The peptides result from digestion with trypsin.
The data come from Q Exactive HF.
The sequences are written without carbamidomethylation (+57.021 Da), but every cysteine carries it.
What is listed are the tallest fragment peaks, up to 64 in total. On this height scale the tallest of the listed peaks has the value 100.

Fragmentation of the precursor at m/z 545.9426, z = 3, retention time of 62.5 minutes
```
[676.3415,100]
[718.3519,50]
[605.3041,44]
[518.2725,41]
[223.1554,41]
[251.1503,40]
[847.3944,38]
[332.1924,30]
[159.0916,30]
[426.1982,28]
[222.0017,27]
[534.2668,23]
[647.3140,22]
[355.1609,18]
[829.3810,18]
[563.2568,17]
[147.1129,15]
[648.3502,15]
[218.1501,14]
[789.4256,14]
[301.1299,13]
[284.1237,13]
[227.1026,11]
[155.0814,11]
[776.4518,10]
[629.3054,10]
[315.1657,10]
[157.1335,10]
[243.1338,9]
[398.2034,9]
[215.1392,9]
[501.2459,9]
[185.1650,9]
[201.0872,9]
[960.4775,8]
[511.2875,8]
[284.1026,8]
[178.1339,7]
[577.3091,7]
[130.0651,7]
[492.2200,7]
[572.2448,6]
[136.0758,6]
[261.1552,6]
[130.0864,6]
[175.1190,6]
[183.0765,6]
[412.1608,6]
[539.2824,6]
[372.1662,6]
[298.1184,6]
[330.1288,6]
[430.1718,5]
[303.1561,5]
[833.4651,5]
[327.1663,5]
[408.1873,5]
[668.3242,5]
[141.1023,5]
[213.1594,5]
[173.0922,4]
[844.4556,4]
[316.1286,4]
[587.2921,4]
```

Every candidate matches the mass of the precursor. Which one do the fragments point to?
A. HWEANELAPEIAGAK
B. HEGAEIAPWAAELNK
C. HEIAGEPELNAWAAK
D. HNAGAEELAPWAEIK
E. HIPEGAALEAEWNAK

The answer is E. Counting the matched b and y ions gives 2 for A, 2 for B, 2 for C, 1 for D and 14 for E.

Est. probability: 99%
Peak annotations: 147.1129 (y1), 218.1501 (y2), 332.1924 (y3), 518.2725 (y4), 647.3140 (y5), 718.3519 (y6), 847.3944 (y7), 960.4775 (y8), 251.1503 (b2), 534.2668 (b5), 605.3041 (b6), 303.1561 (b6(2+)), 676.3415 (b7), 789.4256 (b8), 130.0864 (y1-17), 315.1657 (y3-17), 501.2459 (y4-17), 629.3054 (y5-18), 829.3810 (y7-18), 587.2921 (b6-18), 223.1554 (a2), 577.3091 (a6), 648.3502 (a7), 173.0922 (EA-28 internal), 183.0765 (EA-18 internal), 201.0872 (EA internal), 215.1392 (LE-28 internal), 227.1026 (PE internal), 243.1338 (LE internal), 284.1237 (PEG internal), 298.1184 (EW-18 internal), 301.1299 (WN internal), 316.1286 (EW internal), 330.1288 (EAE internal), 355.1609 (PEGA internal), 372.1662 (WNA internal), 412.1608 (EWN-18 internal), 426.1982 (PEGAA internal), 430.1718 (EWN internal), 539.2824 (PEGAAL internal), 159.0916 (imm W)